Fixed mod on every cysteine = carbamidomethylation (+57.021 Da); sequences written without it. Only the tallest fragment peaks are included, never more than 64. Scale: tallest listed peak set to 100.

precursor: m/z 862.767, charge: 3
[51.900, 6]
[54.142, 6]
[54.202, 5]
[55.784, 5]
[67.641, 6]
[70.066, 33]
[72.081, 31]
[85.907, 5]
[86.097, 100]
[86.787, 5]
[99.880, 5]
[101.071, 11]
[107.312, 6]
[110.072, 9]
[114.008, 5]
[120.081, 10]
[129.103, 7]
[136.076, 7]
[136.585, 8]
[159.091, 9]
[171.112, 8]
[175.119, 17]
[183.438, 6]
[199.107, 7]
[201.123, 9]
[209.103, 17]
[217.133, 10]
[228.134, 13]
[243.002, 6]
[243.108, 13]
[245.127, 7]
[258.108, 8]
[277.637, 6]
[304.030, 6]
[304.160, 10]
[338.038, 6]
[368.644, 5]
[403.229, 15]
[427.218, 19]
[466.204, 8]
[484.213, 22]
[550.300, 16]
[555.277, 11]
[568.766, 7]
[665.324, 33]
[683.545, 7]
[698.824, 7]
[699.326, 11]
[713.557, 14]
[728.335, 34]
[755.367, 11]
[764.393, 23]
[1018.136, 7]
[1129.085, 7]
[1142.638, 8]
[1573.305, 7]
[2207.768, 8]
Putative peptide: AHSTSPFPTLDQNLVDVVDFVER, probability 99%
Molecular formula: C115H176N30O38 | Matched intensity: 72% | Cleavages seen: 11 of 22 | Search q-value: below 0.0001 | Protein match: CN hydrolase domain-containing protein (CNAG_06067, J9VY02) | Organism: Cryptococcus neoformans
Fragment annotation:
m/z 175.119: y_1 +R
m/z 304.160: y_2 +E
m/z 403.229: y_3 +V
m/z 550.300: y_4 +F
m/z 665.324: y_5 +D
m/z 764.393: y_6 +V
m/z 209.103: b_2 +AH
m/z 484.213: b_5 +STS
m/z 728.335: b_7 +PF
m/z 698.824: b_13^2+
m/z 755.367: b_14^2+ +L
m/z 466.204: b_5-H2O
m/z 568.766: b_11-H2O^2+
m/z 171.112: int. PT-CO
m/z 199.107: int. PT
m/z 217.133: int. PF-CO
m/z 228.134: int. NL
m/z 243.108: int. QN
m/z 245.127: int. PF
m/z 427.218: int. PTLD
m/z 555.277: int. PTLDQ
m/z 70.066: immonium P
m/z 72.081: immonium V
m/z 86.097: immonium L/I
m/z 101.071: immonium Q
m/z 110.072: immonium H
m/z 120.081: immonium F
m/z 699.326: b_13^2+ 13C

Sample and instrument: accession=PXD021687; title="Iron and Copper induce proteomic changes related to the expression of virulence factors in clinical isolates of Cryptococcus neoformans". The sample under study is from Cryptococcus neoformans VNI. The proteins had been digested by trypsin. Analysis was carried out on Q Exactive HF.